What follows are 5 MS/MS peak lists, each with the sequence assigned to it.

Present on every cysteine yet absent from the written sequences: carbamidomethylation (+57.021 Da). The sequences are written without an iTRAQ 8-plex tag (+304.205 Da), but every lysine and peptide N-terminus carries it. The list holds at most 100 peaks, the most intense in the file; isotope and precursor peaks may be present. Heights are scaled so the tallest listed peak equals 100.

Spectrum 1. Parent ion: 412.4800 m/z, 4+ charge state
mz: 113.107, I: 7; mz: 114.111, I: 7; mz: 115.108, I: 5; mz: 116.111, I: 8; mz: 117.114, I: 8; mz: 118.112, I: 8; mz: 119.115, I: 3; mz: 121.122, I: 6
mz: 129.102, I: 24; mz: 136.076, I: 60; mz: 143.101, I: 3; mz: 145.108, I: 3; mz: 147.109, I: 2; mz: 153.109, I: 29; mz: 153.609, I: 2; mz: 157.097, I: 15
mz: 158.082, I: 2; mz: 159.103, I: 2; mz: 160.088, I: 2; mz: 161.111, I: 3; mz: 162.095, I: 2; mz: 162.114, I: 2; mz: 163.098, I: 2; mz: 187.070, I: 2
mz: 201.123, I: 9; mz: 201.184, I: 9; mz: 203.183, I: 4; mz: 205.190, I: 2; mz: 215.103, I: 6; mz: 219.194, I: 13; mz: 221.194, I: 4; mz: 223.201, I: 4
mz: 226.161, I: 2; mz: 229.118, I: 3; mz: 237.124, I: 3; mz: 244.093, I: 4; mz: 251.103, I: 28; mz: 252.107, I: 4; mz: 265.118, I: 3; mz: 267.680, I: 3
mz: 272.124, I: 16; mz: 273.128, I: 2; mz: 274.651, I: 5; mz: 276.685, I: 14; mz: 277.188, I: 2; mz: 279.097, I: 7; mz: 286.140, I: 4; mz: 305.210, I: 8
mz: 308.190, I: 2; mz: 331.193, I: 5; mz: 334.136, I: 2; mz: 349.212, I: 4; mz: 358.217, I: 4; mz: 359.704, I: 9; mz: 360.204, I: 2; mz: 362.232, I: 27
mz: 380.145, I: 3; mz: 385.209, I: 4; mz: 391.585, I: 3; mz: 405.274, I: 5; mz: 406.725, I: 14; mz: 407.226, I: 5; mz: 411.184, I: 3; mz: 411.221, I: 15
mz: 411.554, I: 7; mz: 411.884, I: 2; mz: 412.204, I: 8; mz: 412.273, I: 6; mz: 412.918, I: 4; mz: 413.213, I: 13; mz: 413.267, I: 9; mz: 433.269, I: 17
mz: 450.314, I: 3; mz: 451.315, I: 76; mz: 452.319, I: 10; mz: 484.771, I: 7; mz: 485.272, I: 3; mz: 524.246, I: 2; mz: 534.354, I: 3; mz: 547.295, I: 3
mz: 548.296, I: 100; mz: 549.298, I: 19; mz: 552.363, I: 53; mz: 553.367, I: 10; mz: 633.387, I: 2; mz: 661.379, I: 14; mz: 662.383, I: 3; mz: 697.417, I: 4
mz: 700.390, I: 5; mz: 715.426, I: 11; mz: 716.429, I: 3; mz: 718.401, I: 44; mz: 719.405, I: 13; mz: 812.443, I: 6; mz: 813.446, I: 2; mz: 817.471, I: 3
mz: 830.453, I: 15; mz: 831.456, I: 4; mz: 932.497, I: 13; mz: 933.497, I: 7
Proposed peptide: GADLGVDYTK
Reliability: very likely, 90%
Competing matches: none
Labelled peaks: 113.107 is reporter ion, 114.111 is reporter ion, 115.108 is reporter ion, 116.111 is reporter ion, 117.114 is reporter ion, 118.112 is reporter ion, 119.115 is reporter ion, 121.122 is reporter ion, 129.102 is int GV-28, 136.076 is Y immonium, 157.097 is int GV, 187.070 is int AD, 201.123 is int DL-28, 215.103 is int VD, 226.161 is y1^2, 229.118 is int DL, 237.124 is int YT-28, 251.103 is int DY-28, 252.107 is int DY-28 M+1, 265.118 is int YT, 267.680 is y2-18^2, 272.124 is int GVD, 273.128 is int GVD M+1, 276.685 is y2^2, 277.188 is y2^2 M+1, 279.097 is int DY, 286.140 is int DLG, 305.210 is whole tag, 349.212 is y3-18^2, 358.217 is y3^2, 362.232 is b1, 380.145 is int DYT, 385.209 is int DLGV, 405.274 is a2, 406.725 is y4-18^2, 407.226 is y4-18^2 M+1, 433.269 is b2, 451.315 is y1, 452.319 is y1 M+1, 484.771 is y6-18^2, 485.272 is y6-18^2 M+1, 534.354 is y2-18, 548.296 is b3, 549.298 is b3 M+1, 552.363 is y2, 553.367 is y2 M+1, 633.387 is a4, 661.379 is b4, 662.383 is b4 M+1, 697.417 is y3-18, 700.390 is b5-18, 715.426 is y3, 716.429 is y3 M+1, 718.401 is b5, 719.405 is b5 M+1, 812.443 is y4-18, 813.446 is y4-18 M+1, 817.471 is b6, 830.453 is y4, 831.456 is y4 M+1, 932.497 is b7, 933.497 is b7 M+1

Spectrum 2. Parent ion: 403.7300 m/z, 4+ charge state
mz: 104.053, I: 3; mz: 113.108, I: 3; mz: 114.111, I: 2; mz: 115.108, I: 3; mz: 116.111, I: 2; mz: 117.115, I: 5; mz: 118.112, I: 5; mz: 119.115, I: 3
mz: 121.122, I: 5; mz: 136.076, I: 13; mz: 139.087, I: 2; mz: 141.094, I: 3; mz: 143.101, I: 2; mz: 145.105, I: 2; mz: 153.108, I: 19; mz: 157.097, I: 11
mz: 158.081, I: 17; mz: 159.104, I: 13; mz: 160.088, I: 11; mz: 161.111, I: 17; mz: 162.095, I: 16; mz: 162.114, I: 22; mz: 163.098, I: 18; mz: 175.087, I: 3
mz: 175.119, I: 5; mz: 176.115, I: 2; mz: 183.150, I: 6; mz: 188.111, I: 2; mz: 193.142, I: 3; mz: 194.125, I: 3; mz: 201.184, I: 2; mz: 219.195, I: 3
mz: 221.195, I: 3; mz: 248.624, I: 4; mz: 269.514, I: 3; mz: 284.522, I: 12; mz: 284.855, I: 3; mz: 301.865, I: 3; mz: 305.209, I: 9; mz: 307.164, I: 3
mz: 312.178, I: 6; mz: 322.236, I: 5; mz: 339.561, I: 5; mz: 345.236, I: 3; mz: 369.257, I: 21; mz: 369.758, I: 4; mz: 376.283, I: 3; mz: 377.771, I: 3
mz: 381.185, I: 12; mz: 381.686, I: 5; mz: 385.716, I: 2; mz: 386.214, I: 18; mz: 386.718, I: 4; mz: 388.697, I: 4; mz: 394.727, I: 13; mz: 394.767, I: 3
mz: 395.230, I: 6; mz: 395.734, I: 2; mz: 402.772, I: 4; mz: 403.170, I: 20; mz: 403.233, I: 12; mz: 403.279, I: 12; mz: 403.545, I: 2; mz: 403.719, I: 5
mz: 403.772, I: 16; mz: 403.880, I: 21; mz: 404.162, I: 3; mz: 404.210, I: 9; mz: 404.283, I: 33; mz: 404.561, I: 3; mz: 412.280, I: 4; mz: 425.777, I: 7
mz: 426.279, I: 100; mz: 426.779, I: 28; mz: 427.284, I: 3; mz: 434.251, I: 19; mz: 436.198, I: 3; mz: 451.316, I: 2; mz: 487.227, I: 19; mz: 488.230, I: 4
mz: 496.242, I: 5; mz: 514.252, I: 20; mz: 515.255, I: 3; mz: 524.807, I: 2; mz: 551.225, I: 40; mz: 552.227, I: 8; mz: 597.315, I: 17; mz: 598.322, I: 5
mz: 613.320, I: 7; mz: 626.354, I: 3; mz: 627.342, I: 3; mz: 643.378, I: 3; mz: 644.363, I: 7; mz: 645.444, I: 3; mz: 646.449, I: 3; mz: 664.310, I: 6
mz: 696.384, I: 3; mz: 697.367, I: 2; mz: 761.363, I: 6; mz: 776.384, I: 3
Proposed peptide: KNPIDM(ox)NR
Reliability: near certain, 98%
Competing matches: none
Labelled peaks: 104.053 is M immonium, 113.108 is reporter ion, 114.111 is reporter ion, 115.108 is reporter ion, 116.111 is reporter ion, 117.115 is reporter ion, 118.112 is reporter ion, 119.115 is reporter ion, 121.122 is reporter ion, 175.119 is y1, 369.257 is b1^2, 369.758 is b1^2 M+1, 381.185 is y6^2, 381.686 is y6^2 M+1, 426.279 is b2^2, 426.779 is b2^2 M+1, 427.284 is b2^2 M+2, 436.198 is y3, 487.227 is y4-64, 488.230 is y4-64 M+1, 551.225 is y4, 552.227 is y4 M+1, 664.310 is y5, 697.367 is y6-64, 761.363 is y6

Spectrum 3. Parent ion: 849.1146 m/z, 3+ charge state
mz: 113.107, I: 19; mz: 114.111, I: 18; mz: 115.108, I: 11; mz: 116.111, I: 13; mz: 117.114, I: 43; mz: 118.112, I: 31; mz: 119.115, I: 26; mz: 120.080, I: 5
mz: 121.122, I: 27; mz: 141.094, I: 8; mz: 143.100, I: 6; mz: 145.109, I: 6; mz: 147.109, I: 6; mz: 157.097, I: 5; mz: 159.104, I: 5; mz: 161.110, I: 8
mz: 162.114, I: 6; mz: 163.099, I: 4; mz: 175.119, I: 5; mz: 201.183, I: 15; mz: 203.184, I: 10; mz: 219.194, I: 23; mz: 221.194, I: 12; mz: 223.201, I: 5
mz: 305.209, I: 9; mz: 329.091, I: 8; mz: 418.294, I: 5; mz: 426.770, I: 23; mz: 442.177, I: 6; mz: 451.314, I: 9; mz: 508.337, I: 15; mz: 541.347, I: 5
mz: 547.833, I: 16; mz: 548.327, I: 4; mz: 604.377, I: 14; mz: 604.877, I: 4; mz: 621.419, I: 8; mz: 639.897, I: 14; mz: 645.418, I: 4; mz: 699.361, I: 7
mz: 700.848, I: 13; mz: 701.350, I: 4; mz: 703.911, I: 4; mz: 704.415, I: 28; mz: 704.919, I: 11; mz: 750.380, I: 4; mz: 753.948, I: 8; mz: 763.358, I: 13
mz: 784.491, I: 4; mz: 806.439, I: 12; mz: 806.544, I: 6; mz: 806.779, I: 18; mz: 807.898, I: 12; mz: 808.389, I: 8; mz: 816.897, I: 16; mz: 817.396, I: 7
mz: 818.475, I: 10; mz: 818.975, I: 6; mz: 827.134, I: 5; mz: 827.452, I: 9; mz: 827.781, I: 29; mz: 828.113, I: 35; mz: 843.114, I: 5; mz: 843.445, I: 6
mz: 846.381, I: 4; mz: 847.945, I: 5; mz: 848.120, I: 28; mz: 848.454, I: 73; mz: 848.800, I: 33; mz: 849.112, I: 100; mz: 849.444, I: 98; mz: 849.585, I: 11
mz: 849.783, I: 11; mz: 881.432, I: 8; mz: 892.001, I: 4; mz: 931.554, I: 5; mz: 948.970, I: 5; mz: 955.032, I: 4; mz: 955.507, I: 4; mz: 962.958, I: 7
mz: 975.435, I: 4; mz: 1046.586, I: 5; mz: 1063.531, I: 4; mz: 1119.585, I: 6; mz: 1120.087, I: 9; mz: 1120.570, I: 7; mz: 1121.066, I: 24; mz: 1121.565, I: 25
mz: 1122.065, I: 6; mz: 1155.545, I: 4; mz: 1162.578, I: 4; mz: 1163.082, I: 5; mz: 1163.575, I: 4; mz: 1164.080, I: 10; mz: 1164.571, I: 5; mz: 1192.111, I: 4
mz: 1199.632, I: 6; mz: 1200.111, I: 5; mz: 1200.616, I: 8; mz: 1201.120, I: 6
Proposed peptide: GCDSKEDVDFYLGK
Reliability: near certain, 99%
Competing matches: none
Labelled peaks: 113.107 is reporter ion, 114.111 is reporter ion, 115.108 is reporter ion, 116.111 is reporter ion, 117.114 is reporter ion, 118.112 is reporter ion, 119.115 is reporter ion, 121.122 is reporter ion, 451.314 is y1, 508.337 is y2, 621.419 is y3, 700.848 is b7^2, 701.350 is b7^2 M+1, 750.380 is b8^2, 784.491 is y4, 807.898 is b9^2, 843.114 is p-18^3, 843.445 is p-18^3 M+1, 849.112 is p^3, 849.444 is p^3 M+1, 849.783 is p^3 M+2, 881.432 is b10^2, 931.554 is y5, 955.032 is y11^2, 962.958 is b11^2, 1046.586 is y6

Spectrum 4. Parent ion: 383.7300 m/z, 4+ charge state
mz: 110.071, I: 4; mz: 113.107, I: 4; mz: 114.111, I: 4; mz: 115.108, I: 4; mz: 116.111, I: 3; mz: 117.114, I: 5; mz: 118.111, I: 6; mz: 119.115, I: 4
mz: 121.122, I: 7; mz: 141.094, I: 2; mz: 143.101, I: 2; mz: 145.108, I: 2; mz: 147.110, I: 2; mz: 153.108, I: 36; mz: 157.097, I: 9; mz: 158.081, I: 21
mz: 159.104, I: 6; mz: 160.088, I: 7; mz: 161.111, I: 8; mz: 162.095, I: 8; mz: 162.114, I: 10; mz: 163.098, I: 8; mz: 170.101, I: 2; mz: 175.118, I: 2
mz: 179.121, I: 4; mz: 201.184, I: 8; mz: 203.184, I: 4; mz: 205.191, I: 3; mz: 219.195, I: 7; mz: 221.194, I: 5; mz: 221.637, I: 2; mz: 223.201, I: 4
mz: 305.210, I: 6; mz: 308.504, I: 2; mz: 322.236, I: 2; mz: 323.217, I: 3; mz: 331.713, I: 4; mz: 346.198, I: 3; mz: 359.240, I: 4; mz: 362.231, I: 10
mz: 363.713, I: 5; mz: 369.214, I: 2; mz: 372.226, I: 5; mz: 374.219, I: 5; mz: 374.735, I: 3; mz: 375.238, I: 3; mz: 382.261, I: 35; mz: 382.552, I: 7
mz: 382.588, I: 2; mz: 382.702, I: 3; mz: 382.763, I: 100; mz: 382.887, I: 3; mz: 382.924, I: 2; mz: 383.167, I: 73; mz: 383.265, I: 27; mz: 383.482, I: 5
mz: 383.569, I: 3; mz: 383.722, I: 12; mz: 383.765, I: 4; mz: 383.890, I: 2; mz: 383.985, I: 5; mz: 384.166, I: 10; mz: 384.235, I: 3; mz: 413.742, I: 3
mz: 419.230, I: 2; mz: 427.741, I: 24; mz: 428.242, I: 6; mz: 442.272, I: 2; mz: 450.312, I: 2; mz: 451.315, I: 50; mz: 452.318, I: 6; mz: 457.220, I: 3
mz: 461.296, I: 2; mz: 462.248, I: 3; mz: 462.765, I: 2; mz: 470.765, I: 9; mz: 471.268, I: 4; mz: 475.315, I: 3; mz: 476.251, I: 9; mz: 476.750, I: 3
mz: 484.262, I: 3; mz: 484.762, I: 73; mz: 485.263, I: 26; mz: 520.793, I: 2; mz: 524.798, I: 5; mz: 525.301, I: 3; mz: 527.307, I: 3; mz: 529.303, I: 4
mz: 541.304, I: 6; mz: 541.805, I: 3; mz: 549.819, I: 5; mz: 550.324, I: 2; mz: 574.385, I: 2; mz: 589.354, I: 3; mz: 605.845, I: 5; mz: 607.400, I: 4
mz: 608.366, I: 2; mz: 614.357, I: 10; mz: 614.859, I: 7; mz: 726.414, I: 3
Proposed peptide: GLNHQNIK
Reliability: very likely, 90%
Competing matches: none
Labelled peaks: 110.071 is H immonium, 113.107 is reporter ion, 114.111 is reporter ion, 115.108 is reporter ion, 116.111 is reporter ion, 117.114 is reporter ion, 118.111 is reporter ion, 119.115 is reporter ion, 121.122 is reporter ion, 305.210 is whole tag, 362.231 is b1, 363.713 is b4^2, 419.230 is b5-17^2, 427.741 is b5^2, 428.242 is b5^2 M+1, 451.315 is y1, 452.318 is y1 M+1, 475.315 is b2, 476.251 is b6-17^2, 476.750 is b6-17^2 M+1, 484.762 is b6^2, 485.263 is b6^2 M+1, 520.793 is y6-17^2, 529.303 is y6^2, 541.304 is b7^2, 541.805 is b7^2 M+1, 589.354 is b3, 726.414 is b4

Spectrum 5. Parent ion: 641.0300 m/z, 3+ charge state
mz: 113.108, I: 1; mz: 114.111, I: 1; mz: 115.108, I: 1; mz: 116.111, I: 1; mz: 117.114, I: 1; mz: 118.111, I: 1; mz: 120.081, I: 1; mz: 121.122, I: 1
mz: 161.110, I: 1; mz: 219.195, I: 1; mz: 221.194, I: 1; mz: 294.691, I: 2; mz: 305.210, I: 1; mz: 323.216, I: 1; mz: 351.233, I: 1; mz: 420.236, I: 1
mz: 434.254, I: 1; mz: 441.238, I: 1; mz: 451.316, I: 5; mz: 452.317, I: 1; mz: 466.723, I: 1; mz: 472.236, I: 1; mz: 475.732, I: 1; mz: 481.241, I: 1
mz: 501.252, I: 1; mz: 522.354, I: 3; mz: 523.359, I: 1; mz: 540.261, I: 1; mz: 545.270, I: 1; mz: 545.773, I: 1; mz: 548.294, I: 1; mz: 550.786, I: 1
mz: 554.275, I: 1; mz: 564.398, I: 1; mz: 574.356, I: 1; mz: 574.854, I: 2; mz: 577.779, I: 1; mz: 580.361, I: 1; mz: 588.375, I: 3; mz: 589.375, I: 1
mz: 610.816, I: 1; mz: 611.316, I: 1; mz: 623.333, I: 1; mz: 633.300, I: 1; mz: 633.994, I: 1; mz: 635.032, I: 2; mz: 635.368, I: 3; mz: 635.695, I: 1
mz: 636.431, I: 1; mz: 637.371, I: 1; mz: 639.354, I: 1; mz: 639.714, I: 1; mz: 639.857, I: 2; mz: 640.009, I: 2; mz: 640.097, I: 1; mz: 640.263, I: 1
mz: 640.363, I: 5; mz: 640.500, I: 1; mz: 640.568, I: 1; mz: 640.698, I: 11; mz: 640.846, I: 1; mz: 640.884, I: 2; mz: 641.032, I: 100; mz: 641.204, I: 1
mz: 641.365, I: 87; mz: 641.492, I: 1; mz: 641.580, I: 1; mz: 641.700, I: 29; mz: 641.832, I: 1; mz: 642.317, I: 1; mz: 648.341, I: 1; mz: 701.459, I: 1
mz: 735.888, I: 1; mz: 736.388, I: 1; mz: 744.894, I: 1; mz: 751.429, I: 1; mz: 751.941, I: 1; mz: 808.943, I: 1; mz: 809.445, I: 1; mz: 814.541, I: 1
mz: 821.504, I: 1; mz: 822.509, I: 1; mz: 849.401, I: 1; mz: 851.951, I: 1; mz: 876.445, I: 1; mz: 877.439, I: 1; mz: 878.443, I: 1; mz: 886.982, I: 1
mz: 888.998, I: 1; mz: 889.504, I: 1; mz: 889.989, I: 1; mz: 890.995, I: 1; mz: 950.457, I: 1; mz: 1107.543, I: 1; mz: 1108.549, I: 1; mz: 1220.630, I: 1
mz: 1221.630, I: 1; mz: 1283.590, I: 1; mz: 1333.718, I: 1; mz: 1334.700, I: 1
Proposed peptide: DLDETTQILHK
Reliability: near certain, 99%
Competing matches: none
Labelled peaks: 113.108 is reporter ion, 114.111 is reporter ion, 115.108 is reporter ion, 116.111 is reporter ion, 117.114 is reporter ion, 118.111 is reporter ion, 121.122 is reporter ion, 294.691 is y2^2, 305.210 is whole tag, 351.233 is y3^2, 420.236 is b1, 451.316 is y1, 452.317 is y1 M+1, 588.375 is y2, 589.375 is y2 M+1, 635.032 is p-18^3, 635.368 is p-18^3 M+1, 637.371 is y8^2, 641.032 is p^3, 641.365 is p^3 M+1, 641.700 is p^3 M+2, 648.341 is b3, 701.459 is y3, 735.888 is b10^2, 736.388 is b10^2 M+1, 751.429 is y10^2, 814.541 is y4, 878.443 is b5, 1107.543 is b7, 1108.549 is b7 M+1, 1220.630 is b8, 1221.630 is b8 M+1, 1333.718 is b9

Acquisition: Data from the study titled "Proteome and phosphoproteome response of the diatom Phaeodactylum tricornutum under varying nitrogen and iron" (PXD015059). The specimen is from Phaeodactylum tricornutum. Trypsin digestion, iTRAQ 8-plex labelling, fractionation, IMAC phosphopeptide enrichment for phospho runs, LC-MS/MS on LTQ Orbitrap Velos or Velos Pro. The digesting enzyme was trypsin. Which instrument? LTQ Orbitrap Velos.